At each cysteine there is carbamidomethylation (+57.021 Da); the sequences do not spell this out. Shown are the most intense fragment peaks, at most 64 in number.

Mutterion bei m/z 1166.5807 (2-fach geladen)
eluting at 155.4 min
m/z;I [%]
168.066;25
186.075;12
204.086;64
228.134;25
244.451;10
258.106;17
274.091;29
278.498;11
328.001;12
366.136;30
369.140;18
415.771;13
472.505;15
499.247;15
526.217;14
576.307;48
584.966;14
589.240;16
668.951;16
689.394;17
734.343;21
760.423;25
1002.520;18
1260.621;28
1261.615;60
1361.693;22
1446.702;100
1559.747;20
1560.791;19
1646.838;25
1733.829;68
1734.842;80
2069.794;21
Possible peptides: {"VQEQLSSLWEENQALATQTR as its M+1 isotope": "85%"}
Modifications: none | Molecular formula: C99H159N29O36 | Explained intensity: 55% | Backbone bonds with an ion: 9 of 19 | Taxon: Homo sapiens | Order not shown by the fragments: V1-Q2, E3-L5, S7-L8, N12-Q13, A16-R20
Marked peaks: 228.134 (b2) | 499.247 (int. QEQL) | 576.307 (y5) | 689.394 (y6) | 760.423 (y7) | 1002.520 (y9) | 1260.621 (y11) | 1261.615 (y11 M+1) | 1446.702 (y12) | 1646.838 (y14) | 1733.829 (y15) | 1734.842 (y15 M+1)

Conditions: Taxonomy: Homo sapiens. Sample details: material: omental adipose tissue; method: label-free, Q Exactive. The digestion used trypsin. Frag. method: HCD.